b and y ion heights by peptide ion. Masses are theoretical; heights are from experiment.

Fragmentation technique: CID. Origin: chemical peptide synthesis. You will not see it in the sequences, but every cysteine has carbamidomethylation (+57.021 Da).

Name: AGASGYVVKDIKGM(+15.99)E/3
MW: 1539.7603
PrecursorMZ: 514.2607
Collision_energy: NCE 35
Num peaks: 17
200.103 50 b3
287.135 40 b4
344.156 10 b5
352.117 10 y3
418.713 40 y7 2+
468.247 30 y8 2+
474.743 20 b10 2+
480.212 30 y4
593.296 20 y5
595.332 20 b12 2+
599.313 60 y10 2+
627.824 390 y11 2+
671.340 879 y12 2+
697.361 180 b14 2+
705.357 30 b8
706.858 999 y13 2+
735.369 629 y14 2+

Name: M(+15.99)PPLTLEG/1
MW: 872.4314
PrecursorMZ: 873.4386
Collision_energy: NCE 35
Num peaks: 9
342.148 20 b3
419.214 40 y4
455.232 220 b4
532.298 10 y5
556.280 240 b5
629.350 739 y6
669.364 929 b6
726.403 270 y7
798.407 999 b7

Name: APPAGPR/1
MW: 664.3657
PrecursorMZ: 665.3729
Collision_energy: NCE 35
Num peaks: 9
266.150 140 b3
272.172 80 y2
329.193 130 y3
337.187 210 b4
394.208 490 b5
400.230 370 y4
491.261 180 b6
497.283 999 y5
594.336 170 y6

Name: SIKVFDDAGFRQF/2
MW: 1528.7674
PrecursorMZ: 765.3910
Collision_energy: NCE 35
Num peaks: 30
294.145 29 y2
329.218 59 b3
363.190 15 y6 2+
428.287 353 b4
438.727 29 b8 2+
450.246 162 y3
467.237 15 b9 2+
478.217 15 y8 2+
540.772 44 b10 2+
551.751 44 y9 2+
575.355 162 b5
597.314 162 y4
601.285 59 y10 2+
618.822 88 b11 2+
654.336 309 y5
665.333 999 y11 2+
682.852 411 b12 2+
690.382 779 b6
721.875 441 y12 2+
725.373 617 y6
805.409 220 b7
840.400 646 y7
876.446 88 b8
933.468 44 b9
955.427 353 y8
1080.536 73 b10
1102.495 896 y9
1201.564 470 y10
1236.637 103 b11
1329.659 59 y11

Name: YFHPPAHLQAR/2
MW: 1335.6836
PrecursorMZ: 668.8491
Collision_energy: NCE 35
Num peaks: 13
312.682 10 y5 2+
396.727 20 y7 2+
445.254 410 y8 2+
448.198 440 b3
487.299 10 y4
513.783 400 y9 2+
545.251 10 b4
587.317 20 y10 2+
624.358 20 y5
695.395 20 y6
792.448 140 y7
889.500 999 y8
1026.559 20 y9

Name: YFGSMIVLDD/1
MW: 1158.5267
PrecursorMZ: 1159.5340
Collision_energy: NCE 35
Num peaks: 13
362.156 20 y3
368.160 20 b3
455.193 20 b4
461.224 10 y4
574.308 80 y5
586.233 70 b5
699.317 460 b6
705.349 60 y6
792.381 30 y7
798.385 909 b7
849.402 110 y8
911.470 999 b8
1026.496 999 b9

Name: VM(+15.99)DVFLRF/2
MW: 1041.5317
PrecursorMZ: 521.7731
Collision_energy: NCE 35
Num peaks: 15
166.086 360 y1
247.111 130 b2
322.187 200 y2
362.138 190 b3
435.271 150 y3
439.234 859 b7 2+
461.206 290 b4
472.239 150 y7 2+
582.340 589 y4
608.275 50 b5
681.408 150 y5
721.359 50 b6
796.435 999 y6
877.460 90 b7
943.471 50 y7

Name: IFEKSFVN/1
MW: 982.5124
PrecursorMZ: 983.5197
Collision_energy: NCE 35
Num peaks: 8
390.202 40 b3
518.297 70 b4
594.325 70 y5
605.329 100 b5
723.367 90 y6
752.398 230 b6
851.466 999 b7
870.436 10 y7

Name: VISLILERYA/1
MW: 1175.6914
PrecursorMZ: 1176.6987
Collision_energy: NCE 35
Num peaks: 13
409.219 310 y3
413.276 70 b4
526.360 130 b5
538.262 90 y4
639.444 60 b6
651.346 60 y5
764.430 70 y6
768.487 60 b7
877.514 100 y7
924.588 999 b8
964.546 70 y8
1077.630 30 y9
1087.651 659 b9